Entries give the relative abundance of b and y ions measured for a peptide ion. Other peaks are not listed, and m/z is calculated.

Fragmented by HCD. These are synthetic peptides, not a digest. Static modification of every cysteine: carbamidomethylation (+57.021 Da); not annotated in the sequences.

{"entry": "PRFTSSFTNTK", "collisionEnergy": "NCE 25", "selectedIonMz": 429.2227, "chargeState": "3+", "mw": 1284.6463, "data": [[147.113, 11, "y1"], [201.118, 4, "b3^2+"], [232.129, 4, "y4^2+"], [248.160, 12, "y2"], [251.642, 20, "b4^2+"], [254.161, 9, "b2"], [295.158, 13, "b5^2+"], [305.663, 24, "y5^2+"], [338.674, 4, "b6^2+"], [349.179, 10, "y6^2+"], [362.203, 22, "y3"], [401.230, 23, "b3"], [412.208, 5, "b7^2+"], [463.251, 100, "y4"], [502.277, 27, "b4"], [570.278, 6, "b10^2+"], [589.309, 35, "b5"], [594.804, 7, "y10^2+"], [610.320, 68, "y5"], [676.341, 45, "b6"], [697.352, 43, "y6"], [784.384, 11, "y7"]]}

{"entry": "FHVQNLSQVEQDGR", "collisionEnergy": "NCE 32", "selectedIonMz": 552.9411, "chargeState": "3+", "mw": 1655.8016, "data": [[175.119, 5, "y1"], [232.140, 46, "y2"], [256.634, 1, "b4^2+"], [285.135, 26, "b2"], [302.638, 2, "y5^2+"], [313.656, 7, "b5^2+"], [347.167, 17, "y3"], [352.172, 4, "y6^2+"], [370.198, 7, "b6^2+"], [384.203, 19, "b3"], [413.714, 9, "b7^2+"], [416.201, 1, "y7^2+"], [475.226, 40, "y4"], [477.743, 1, "b8^2+"], [512.262, 14, "b4"], [527.277, 1, "b9^2+"], [604.269, 100, "y5"], [626.305, 69, "b5"], [703.337, 80, "y6"], [713.341, 2, "b12^2+"], [739.389, 29, "b6"], [826.421, 9, "b7"], [831.396, 35, "y7"], [918.428, 25, "y8"], [954.479, 16, "b8"], [1053.548, 2, "b9"]]}

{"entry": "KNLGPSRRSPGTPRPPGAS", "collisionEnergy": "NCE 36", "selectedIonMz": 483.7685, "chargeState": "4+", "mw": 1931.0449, "data": [[106.050, 7, "y1"], [177.087, 1, "y2"], [243.145, 1, "b2"], [303.851, 1, "b8^3+"], [331.161, 1, "y4"], [332.861, 1, "b9^3+"], [341.188, 1, "y7^2+"], [356.229, 1, "b3"], [384.220, 1, "b11^3+"], [417.902, 1, "b12^3+"], [428.214, 2, "y5"], [455.272, 1, "b8^2+"], [502.287, 1, "b14^3+"], [507.274, 1, "y15^3+"], [526.282, 7, "y16^3+"], [563.976, 21, "y17^3+"], [566.989, 1, "b16^3+"], [584.315, 1, "y6"], [585.996, 4, "b17^3+"], [590.315, 2, "y12^2+"], [601.991, 100, "y18^3+"], [609.675, 5, "b18^3+"], [681.368, 2, "y7"], [760.408, 1, "y15^2+"], [782.416, 1, "y8"], [788.919, 1, "y16^2+"], [936.490, 1, "y10"]]}

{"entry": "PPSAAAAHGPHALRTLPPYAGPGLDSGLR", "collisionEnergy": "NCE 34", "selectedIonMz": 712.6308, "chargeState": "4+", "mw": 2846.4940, "data": [[175.119, 31, "y1"], [195.113, 14, "b2"], [282.145, 10, "b3"], [288.203, 3, "y2"], [332.167, 3, "b11^3+"], [345.224, 7, "y3"], [352.180, 12, "b8^2+"], [353.182, 10, "b4"], [380.690, 11, "b9^2+"], [407.725, 94, "y8^2+"], [424.219, 11, "b5"], [429.217, 15, "b10^2+"], [432.257, 100, "y4"], [436.235, 27, "y9^2+"], [445.574, 4, "b14^3+"], [479.257, 6, "b15^3+"], [495.256, 11, "b6"], [497.746, 8, "b11^2+"], [516.951, 57, "b16^3+"], [547.283, 51, "y5"], [549.302, 86, "b17^3+"], [566.293, 22, "b7"], [581.653, 29, "b18^3+"], [601.812, 6, "y12^2+"], [636.008, 23, "b19^3+"], [650.338, 54, "y13^2+"], [659.687, 17, "b20^3+"], [660.367, 38, "y6"], [678.694, 23, "b21^3+"], [703.352, 18, "b8"], [706.880, 4, "y14^2+"], [717.389, 74, "y7"], [718.381, 34, "b15^2+"], [730.052, 5, "b23^3+"], [757.404, 4, "y15^2+"], [760.374, 11, "b9"], [761.410, 18, "y22^3+"], [774.923, 49, "b16^2+"], [806.089, 4, "b25^3+"], [814.442, 65, "y8"], [823.450, 10, "b17^2+"], [832.447, 6, "y25^3+"], [835.455, 4, "y16^2+"], [856.126, 7, "y26^3+"], [871.463, 74, "y9"], [885.137, 16, "y27^3+"], [891.997, 13, "y17^2+"], [917.488, 24, "y28^3+"], [927.515, 17, "y18^2+"], [942.500, 51, "y10"], [953.508, 18, "b19^2+"], [989.026, 13, "b20^2+"], [996.045, 6, "y19^2+"], [1017.537, 15, "b21^2+"], [1044.571, 19, "y20^2+"], [1073.082, 30, "y21^2+"], [1105.564, 14, "y11"], [1141.611, 10, "y22^2+"], [1177.130, 6, "y23^2+"], [1202.616, 21, "y12"], [1212.648, 4, "y24^2+"], [1299.669, 15, "y13"], [1548.839, 4, "b16"]]}

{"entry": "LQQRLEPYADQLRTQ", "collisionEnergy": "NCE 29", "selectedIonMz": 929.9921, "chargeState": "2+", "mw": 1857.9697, "data": [[147.076, 8, "y1"], [242.150, 9, "b2"], [248.124, 8, "y2"], [526.310, 7, "b4"], [639.394, 6, "b5"], [645.368, 94, "y5"], [745.392, 6, "y12^2+"], [760.395, 8, "y6"], [768.436, 50, "b6"], [806.434, 31, "b13^2+"], [809.421, 5, "y13^2+"], [831.432, 4, "y7"], [856.958, 16, "b14^2+"], [1091.548, 63, "y9"], [1099.589, 11, "b9"], [1214.616, 100, "b10"], [1220.591, 14, "y10"], [1333.675, 11, "y11"], [1342.675, 5, "b11"]]}

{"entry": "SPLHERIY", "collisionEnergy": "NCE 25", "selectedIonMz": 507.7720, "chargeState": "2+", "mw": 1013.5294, "data": [[182.081, 100, "y1"], [185.092, 12, "b2"], [359.188, 20, "y5^2+"], [360.693, 11, "b6^2+"], [415.730, 17, "y6^2+"], [417.235, 13, "b7^2+"], [464.256, 25, "y7^2+"], [580.309, 24, "y4"], [717.368, 47, "y5"], [830.452, 30, "y6"]]}